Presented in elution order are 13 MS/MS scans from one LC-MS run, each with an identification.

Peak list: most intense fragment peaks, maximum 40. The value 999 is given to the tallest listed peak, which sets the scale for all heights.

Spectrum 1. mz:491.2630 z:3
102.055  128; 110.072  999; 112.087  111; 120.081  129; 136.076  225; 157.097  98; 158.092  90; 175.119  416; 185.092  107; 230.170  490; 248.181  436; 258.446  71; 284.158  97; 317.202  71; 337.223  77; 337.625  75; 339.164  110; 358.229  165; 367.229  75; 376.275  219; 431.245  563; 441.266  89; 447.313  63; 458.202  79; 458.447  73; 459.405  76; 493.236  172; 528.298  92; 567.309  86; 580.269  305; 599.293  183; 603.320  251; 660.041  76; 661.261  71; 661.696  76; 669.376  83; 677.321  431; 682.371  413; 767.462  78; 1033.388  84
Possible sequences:
1. (tmt)-SNPPGIPSSGSSR 0.99
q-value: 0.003
Measured neutral mass: 1470.767 Da
Peak annotations: 112.087 is imm R-NH3, 158.092 is y1-NH3, 175.119 is y1, 230.170 is whole tag, 317.202 is b1, 339.164 is y7²⁺, 431.245 is b2, 493.236 is y5, 528.298 is b3, 580.269 is y6, 677.321 is y7, 682.371 is b5

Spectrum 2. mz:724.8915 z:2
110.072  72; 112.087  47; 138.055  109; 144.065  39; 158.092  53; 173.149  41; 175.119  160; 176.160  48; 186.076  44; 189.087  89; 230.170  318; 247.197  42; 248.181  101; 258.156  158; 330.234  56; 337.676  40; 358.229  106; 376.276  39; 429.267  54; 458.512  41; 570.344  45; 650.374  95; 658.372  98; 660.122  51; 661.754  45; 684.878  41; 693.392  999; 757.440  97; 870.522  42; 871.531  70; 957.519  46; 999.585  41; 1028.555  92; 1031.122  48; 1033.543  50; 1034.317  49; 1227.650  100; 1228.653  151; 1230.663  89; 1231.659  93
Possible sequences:
1. (tmt)-QATQVLQEM(ox)R 0.99
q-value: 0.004
Measured neutral mass: 1447.768 Da
Peak annotations: 112.087 is imm R-NH3, 158.092 is y1-NH3, 175.119 is y1, 230.170 is whole tag, 258.156 is y2-CH4SO, 330.234 is a1, 358.229 is b1, 429.267 is b2, 658.372 is b4, 757.440 is b5, 870.522 is b6

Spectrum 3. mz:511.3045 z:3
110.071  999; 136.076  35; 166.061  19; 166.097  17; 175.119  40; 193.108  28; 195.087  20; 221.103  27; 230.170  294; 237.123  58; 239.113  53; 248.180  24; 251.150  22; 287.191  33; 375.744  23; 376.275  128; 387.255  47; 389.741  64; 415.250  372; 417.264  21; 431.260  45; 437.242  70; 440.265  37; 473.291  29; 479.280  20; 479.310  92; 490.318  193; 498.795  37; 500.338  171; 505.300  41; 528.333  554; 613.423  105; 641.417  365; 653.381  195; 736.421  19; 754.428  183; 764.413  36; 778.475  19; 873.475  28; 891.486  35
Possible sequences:
1. (tmt)-GQLIHTYNK(tmt) 0.99
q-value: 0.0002
Measured neutral mass: 1530.892 Da
Peak annotations: 110.071 is imm H, 136.076 is imm Y, 221.103 is int(HT-H2O), 230.170 is whole tag, 239.113 is int(HT), 251.150 is int(IH), 287.191 is b1, 376.275 is y1, 387.255 is a2, 389.741 is b5²⁺, 415.250 is b2, 431.260 is b6-H2O²⁺, 437.242 is y5-H2O²⁺, 440.265 is b6²⁺, 473.291 is y2-NH3, 490.318 is y2, 500.338 is a3, 505.300 is precursor-H2O³⁺, 528.333 is b3, 613.423 is a4, 641.417 is b4, 653.381 is y3, 736.421 is y4-H2O, 754.428 is y4, 778.475 is b5, 873.475 is y5-H2O, 891.486 is y5

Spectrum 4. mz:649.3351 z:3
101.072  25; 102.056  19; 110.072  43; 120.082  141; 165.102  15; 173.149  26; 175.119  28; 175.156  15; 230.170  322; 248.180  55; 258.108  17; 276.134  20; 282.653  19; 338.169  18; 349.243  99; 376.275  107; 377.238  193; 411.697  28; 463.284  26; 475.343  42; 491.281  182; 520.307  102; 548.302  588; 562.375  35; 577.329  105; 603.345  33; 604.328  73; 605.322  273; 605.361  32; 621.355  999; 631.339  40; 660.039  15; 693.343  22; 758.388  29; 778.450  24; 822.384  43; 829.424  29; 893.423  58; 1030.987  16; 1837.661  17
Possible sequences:
1. (tmt)-SM(ox)TQEAFQESSVK(tmt) 0.90
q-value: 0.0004
Measured neutral mass: 1944.983 Da
Peak annotations: 101.072 is imm Q, 102.056 is imm E, 120.082 is imm F, 230.170 is whole tag, 376.275 is y1, 475.343 is y2, 562.375 is y3, 693.343 is b4, 758.388 is b5-CH4SO, 778.450 is y5, 822.384 is b5, 829.424 is b6-CH4SO, 893.423 is b6

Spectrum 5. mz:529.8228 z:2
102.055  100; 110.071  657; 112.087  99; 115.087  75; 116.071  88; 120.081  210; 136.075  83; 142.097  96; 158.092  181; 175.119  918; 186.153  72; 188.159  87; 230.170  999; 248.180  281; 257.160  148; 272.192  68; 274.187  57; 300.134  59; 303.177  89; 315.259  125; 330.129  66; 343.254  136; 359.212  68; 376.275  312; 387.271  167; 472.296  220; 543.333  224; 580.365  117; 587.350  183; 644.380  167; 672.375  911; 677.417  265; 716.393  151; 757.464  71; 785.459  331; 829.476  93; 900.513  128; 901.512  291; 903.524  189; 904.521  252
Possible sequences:
1. (tmt)-LEAEIVR 0.99
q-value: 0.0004
Measured neutral mass: 1057.631 Da
Peak annotations: 102.055 is imm E, 112.087 is imm R-NH3, 158.092 is y1-NH3, 175.119 is y1, 230.170 is whole tag, 257.160 is y2-NH3, 274.187 is y2, 315.259 is a1, 330.129 is int(EAE), 343.254 is b1, 387.271 is y3, 472.296 is b2, 543.333 is b3, 587.350 is y5, 644.380 is a4, 672.375 is b4, 716.393 is y6, 757.464 is a5, 785.459 is b5

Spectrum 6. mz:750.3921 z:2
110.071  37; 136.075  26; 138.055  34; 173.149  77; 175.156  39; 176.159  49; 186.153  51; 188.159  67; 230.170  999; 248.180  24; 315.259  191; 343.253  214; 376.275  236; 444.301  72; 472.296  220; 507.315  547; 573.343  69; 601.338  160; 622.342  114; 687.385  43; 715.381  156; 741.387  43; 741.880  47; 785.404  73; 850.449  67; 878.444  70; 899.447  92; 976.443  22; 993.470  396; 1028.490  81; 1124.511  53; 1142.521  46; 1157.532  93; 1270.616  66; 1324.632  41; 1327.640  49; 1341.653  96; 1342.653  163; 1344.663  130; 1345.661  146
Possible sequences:
1. (tmt)-LEENYDMK(tmt) 0.99
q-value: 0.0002
Measured neutral mass: 1498.770 Da
Peak annotations: 136.075 is imm Y, 230.170 is whole tag, 315.259 is a1, 343.253 is b1, 376.275 is y1, 444.301 is a2, 472.296 is b2, 507.315 is y2, 573.343 is a3, 601.338 is b3, 622.342 is y3, 687.385 is a4, 715.381 is b4, 741.387 is precursor-H2O²⁺, 741.880 is precursor-NH3²⁺, 785.404 is y4, 850.449 is a5, 878.444 is b5, 899.447 is y5, 976.443 is b6-NH3, 993.470 is b6, 1028.490 is y6, 1124.511 is b7, 1157.532 is y7

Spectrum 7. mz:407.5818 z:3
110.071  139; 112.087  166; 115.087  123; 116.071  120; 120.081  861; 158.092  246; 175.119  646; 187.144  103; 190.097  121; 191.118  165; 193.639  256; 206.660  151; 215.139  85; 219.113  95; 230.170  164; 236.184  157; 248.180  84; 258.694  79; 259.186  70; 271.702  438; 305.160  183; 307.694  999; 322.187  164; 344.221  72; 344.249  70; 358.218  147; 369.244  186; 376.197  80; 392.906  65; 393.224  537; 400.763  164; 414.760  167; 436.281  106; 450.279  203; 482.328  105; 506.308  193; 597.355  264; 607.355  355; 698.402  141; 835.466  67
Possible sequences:
1. (tmt)-RLDTLAFR 0.99
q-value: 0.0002
Measured neutral mass: 1219.724 Da
Peak annotations: 112.087 is imm R-NH3, 120.081 is imm F, 158.092 is y1-NH3, 175.119 is y1, 187.144 is int(TL-CO), 191.118 is int(AF-CO), 193.639 is b1²⁺, 215.139 is int(TL), 219.113 is int(AF), 230.170 is whole tag, 305.160 is y2-NH3, 307.694 is b3²⁺, 322.187 is y2, 358.218 is b4²⁺, 376.197 is y3-NH3, 393.224 is y3, 414.760 is b5²⁺, 450.279 is b6²⁺, 482.328 is b2-NH3, 506.308 is y4, 597.355 is b3-NH3, 607.355 is y5, 698.402 is b4-NH3, 835.466 is y7

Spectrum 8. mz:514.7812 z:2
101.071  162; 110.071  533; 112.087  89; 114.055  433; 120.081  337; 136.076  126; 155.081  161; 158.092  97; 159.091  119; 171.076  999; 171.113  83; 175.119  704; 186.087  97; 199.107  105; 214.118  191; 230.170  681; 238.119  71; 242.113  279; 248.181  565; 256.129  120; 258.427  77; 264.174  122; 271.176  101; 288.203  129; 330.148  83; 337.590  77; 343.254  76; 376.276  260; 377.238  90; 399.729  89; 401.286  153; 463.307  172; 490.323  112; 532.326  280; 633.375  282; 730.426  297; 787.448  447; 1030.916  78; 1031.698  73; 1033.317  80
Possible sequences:
1. (ac)-AGAGPTMLLR 0.99
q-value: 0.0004
Measured neutral mass: 1027.548 Da
Peak annotations: 112.087 is imm R-NH3, 114.055 is b1, 155.081 is int(GP), 158.092 is y1-NH3, 171.076 is b2, 171.113 is int(PT-CO), 175.119 is y1, 186.087 is int(GAG), 199.107 is int(PT), 214.118 is a3, 238.119 is int(GPT-H2O), 242.113 is b3, 256.129 is int(GPT), 271.176 is y2-NH3, 288.203 is y2, 330.148 is int(PTM), 401.286 is y3, 532.326 is y4, 633.375 is y5, 730.426 is y6, 787.448 is y7

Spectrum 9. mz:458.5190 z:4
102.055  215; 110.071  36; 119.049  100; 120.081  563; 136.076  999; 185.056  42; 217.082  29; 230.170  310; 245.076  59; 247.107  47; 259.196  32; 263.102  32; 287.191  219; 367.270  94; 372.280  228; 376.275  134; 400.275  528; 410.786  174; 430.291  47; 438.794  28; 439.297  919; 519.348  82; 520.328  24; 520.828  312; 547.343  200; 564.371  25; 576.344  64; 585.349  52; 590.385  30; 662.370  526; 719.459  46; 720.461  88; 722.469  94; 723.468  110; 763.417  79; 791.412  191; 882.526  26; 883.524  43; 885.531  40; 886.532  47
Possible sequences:
1. (tmt)-GLFDEYGSK(tmt)K(tmt) 0.99
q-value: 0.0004
Measured neutral mass: 1830.047 Da
Peak annotations: 102.055 is imm E, 120.081 is imm F, 136.076 is imm Y, 217.082 is int(DE-CO), 230.170 is whole tag, 245.076 is int(DE), 259.196 is a1, 263.102 is int(FD), 287.191 is b1, 367.270 is y2²⁺, 372.280 is a2, 376.275 is y1, 400.275 is b2, 410.786 is y3²⁺, 430.291 is y4-H2O²⁺, 439.297 is y4²⁺, 519.348 is a3, 520.828 is y5²⁺, 547.343 is b3, 576.344 is y6-H2O²⁺, 585.349 is y6²⁺, 662.370 is b4, 763.417 is a5, 791.412 is b5

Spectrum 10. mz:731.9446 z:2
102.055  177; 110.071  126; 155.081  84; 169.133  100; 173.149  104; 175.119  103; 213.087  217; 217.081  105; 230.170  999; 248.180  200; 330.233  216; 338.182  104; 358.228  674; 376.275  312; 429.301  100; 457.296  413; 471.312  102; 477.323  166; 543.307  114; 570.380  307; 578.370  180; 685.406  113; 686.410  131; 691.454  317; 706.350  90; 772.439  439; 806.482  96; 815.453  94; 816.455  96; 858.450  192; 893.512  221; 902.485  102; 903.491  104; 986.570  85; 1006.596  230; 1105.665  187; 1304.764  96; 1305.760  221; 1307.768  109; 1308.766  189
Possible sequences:
1. (tmt)-QVLSDLTTK(tmt) 0.99
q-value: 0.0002
Measured neutral mass: 1461.875 Da
Peak annotations: 230.170 is whole tag, 330.233 is a1, 358.228 is b1, 376.275 is y1, 429.301 is a2, 457.296 is b2, 477.323 is y2, 570.380 is b3, 578.370 is y3, 691.454 is y4, 772.439 is b5, 806.482 is y5, 893.512 is y6, 986.570 is b7, 1006.596 is y7, 1105.665 is y8

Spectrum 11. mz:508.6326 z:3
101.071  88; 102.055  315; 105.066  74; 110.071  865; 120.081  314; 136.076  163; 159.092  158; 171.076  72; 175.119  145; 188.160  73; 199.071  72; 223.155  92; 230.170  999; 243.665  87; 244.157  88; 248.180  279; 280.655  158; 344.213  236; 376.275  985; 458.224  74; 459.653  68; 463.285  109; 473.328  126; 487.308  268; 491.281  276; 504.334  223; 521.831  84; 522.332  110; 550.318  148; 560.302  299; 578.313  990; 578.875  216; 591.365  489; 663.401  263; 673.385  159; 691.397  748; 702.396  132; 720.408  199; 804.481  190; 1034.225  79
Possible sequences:
1. (tmt)-NFSLLESQK(tmt) 0.99
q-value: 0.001
Measured neutral mass: 1522.876 Da
Peak annotations: 101.071 is imm Q, 102.055 is imm E, 120.081 is imm F, 230.170 is whole tag, 244.157 is y2-NH3²⁺, 344.213 is b1, 376.275 is y1, 458.224 is int(LESQ), 463.285 is a2, 487.308 is y2-NH3, 491.281 is b2, 504.334 is y2, 550.318 is a3, 560.302 is b3-H2O, 578.313 is b3, 591.365 is y3, 663.401 is a4, 673.385 is b4-H2O, 691.397 is b4, 702.396 is y4-H2O, 720.408 is y4, 804.481 is b5

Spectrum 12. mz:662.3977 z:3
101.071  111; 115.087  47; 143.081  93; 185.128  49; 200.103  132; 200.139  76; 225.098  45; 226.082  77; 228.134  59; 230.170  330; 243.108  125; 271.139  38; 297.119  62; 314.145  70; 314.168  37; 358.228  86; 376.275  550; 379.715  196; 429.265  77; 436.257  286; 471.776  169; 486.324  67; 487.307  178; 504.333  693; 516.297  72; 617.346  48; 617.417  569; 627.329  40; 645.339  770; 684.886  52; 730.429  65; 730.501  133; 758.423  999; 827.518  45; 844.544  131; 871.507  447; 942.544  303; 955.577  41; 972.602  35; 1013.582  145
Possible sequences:
1. (tmt)-QASEILAAQNLLQK(tmt) 0.99
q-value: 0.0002
Measured neutral mass: 1984.171 Da
Peak annotations: 101.071 is imm Q, 115.087 is int(AA-CO), 143.081 is int(AA), 185.128 is int(LA), 200.103 is int(AQ), 200.139 is int(NL-CO), 228.134 is int(NL), 230.170 is whole tag, 243.108 is int(QN), 271.139 is int(AAQ), 314.145 is int(AQN), 358.228 is b1, 376.275 is y1, 429.265 is b2, 486.324 is y2-H2O, 487.307 is y2-NH3, 504.333 is y2, 516.297 is b3, 617.346 is a4, 617.417 is y3, 627.329 is b4-H2O, 645.339 is b4, 730.429 is a5, 730.501 is y4, 758.423 is b5, 827.518 is y5-NH3, 844.544 is y5, 871.507 is b6, 942.544 is b7, 955.577 is y6-NH3, 972.602 is y6, 1013.582 is b8

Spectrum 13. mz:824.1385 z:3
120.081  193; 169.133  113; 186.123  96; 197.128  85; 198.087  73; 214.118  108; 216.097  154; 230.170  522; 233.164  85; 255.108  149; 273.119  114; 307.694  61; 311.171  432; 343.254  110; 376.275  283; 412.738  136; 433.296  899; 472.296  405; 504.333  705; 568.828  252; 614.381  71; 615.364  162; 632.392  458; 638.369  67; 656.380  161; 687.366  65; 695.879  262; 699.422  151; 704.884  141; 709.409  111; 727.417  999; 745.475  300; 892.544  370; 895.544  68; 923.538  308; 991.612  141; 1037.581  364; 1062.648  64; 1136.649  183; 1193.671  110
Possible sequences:
1. (tmt)-LEPSAPVNVGNTAVFLQAGK(tmt) 0.99
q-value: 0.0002
Measured neutral mass: 2469.394 Da
Peak annotations: 120.081 is imm F, 169.133 is int(PV-CO), 186.123 is int(VN-CO), 197.128 is int(PV), 198.087 is int(NT-H2O), 214.118 is int(VN), 216.097 is int(NT), 230.170 is whole tag, 255.108 is int(GNT-H2O), 273.119 is int(GNT), 311.171 is int(PVN), 343.254 is b1, 376.275 is y1, 433.296 is y2, 472.296 is b2, 504.333 is y3, 614.381 is y4-H2O, 615.364 is y4-NH3, 632.392 is y4, 638.369 is b4-H2O, 656.380 is b4, 699.422 is a5, 709.409 is b5-H2O, 727.417 is b5, 745.475 is y5, 892.544 is y6, 895.544 is a7, 923.538 is b7, 991.612 is y7, 1037.581 is b8, 1062.648 is y8, 1136.649 is b9, 1193.671 is b10

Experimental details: The sample was sourced from Mus musculus. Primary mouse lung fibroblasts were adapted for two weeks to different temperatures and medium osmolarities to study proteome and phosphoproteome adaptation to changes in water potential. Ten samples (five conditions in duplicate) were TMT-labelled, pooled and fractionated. Recorded for this sample: material: primary lung fibroblasts; tmt channels: control, hypoosmotic, hyperosmotic, low temperature, high temperature (duplicates) mixed in one run. enzyme=trypsin. MS/MS on Q Exactive, fragmentation by HCD.